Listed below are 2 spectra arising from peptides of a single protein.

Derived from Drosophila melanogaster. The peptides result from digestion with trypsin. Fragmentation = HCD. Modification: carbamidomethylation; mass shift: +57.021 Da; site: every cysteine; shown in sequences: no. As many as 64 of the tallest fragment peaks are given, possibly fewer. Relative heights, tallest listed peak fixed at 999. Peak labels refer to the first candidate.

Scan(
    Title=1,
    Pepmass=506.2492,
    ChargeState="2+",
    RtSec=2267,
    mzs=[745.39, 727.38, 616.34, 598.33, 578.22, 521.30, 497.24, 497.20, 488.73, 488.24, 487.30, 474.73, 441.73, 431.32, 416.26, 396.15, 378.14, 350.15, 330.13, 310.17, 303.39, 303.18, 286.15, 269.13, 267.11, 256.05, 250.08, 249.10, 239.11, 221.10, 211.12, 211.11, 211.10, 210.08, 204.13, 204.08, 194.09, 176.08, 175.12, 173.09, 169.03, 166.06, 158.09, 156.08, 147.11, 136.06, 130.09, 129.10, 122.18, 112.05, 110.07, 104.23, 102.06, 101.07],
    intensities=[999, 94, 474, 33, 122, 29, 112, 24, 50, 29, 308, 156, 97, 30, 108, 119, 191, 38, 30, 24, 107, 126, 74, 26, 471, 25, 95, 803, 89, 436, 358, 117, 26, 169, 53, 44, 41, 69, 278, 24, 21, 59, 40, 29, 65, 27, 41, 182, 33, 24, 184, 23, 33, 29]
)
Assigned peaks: 101.07 imm. Q, 102.06 a1, 110.07 imm. H, 158.09 y1-NH3, 175.12 y1, 239.11 a2, 249.10 b2-H2O, 267.11 b2, 286.15 y2-NH3, 303.18 y2, 330.13 EEA internal, 378.14 b3-H2O, 396.15 b3, 416.26 y3, 441.73 y7++, 487.30 y4, 497.24 precursor-H2O++, 578.22 b5-H2O, 598.33 y5-H2O, 616.34 y5, 727.38 y6-H2O, 745.39 y6
Top candidate: EHEEAIQR (99%)

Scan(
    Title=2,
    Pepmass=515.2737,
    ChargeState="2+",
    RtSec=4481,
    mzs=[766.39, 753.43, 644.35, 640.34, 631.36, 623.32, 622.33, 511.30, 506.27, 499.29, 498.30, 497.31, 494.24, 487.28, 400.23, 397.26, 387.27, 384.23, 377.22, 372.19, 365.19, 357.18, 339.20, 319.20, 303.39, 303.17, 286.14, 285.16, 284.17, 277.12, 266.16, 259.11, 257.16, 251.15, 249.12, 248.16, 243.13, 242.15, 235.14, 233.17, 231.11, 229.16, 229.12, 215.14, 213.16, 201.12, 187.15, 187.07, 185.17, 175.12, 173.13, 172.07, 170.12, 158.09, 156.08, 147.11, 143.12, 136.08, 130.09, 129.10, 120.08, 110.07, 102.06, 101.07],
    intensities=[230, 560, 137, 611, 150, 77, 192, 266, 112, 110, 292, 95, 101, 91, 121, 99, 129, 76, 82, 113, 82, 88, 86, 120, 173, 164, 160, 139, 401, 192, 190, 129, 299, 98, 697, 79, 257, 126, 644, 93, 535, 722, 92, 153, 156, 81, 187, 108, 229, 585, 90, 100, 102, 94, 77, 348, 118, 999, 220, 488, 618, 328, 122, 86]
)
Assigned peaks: 102.06 a1, 110.07 imm. H, 120.08 imm. F, 129.10 y1-H2O, 130.09 y1-NH3, 147.11 y1, 249.12 a2, 259.11 b2-H2O, 266.16 y2-H2O, 277.12 b2, 284.17 y2, 357.18 LEN internal, 365.19 NLH internal, 372.19 b3-H2O, 377.22 y6++, 397.26 y3, 494.24 ENLH internal, 506.27 precursor-H2O++, 511.30 y4, 622.33 y5-H2O, 640.34 y5, 753.43 y6
Top candidate: EFLENLHK (99%)

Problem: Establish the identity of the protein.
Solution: ATP synthase F1 subunit epsilon (BcDNA:RE33866, Q0E8X8).

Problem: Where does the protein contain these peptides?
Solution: EHEEAIQR (90-97), EFLENLHK (100-107).

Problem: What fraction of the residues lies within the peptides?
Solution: 16 of 107 residues, which is 15%.